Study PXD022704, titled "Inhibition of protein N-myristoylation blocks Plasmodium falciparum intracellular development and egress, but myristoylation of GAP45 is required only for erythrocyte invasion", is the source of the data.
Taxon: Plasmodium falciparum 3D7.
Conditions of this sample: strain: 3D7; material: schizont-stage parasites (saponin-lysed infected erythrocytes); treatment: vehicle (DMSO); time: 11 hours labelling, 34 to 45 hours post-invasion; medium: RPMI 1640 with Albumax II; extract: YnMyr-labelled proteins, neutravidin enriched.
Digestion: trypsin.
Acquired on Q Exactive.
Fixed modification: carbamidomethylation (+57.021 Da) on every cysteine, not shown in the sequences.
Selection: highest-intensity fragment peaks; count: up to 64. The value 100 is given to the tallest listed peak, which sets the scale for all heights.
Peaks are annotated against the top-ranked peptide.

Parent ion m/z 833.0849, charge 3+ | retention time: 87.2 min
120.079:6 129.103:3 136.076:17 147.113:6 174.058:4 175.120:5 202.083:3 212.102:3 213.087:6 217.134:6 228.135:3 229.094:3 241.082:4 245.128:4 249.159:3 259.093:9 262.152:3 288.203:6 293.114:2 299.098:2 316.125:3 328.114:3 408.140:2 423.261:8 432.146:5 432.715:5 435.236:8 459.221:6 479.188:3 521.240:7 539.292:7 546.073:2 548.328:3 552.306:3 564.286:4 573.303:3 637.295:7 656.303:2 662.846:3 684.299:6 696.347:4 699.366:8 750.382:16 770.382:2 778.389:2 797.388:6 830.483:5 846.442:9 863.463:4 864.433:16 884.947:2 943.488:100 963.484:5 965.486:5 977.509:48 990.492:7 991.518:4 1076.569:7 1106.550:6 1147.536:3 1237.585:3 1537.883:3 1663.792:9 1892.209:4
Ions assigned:
y1 +K: 147.113
y3 +YL: 423.261
y4 +E: 552.306
y5 +F: 699.366
y6 +F: 846.442
y7 +P: 943.488
y8 +Y: 1106.550
b4: 435.236
b5 +L: 548.328
b7 +SD: 750.382
b8 +I: 863.463
b9 +N: 977.509
b10 +V: 1076.569
b13++ +SNN: 696.347
y1-H2O: 129.103
b11-H2O++: 573.303
SN internal: 202.083
PF-CO internal: 217.134
IN internal: 228.135
NN internal: 229.094
PF internal: 245.128
EY internal: 293.114
SNN internal: 316.125
SNNY internal: 479.188
PFFE internal: 521.240
PSHLSD internal: 637.295
PFFEY internal: 684.299
PFFEYL internal: 797.388
immonium F: 120.079
immonium Y: 136.076
First choice: IPSHLSDINVSNNYPFFEYLK
Confidence: 0.99
Lower-ranked matches: none
Modified residues: none; Mass error: +0.1 ppm; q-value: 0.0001; From protein: Uncharacterized protein (PF3D7_0811600, Q8IAV1); Taxon: Plasmodium falciparum; Neutral mass: 2496.233 Da; Stretches of unproven order: I1-H4, S6-D7, S11-N13, Y19-L20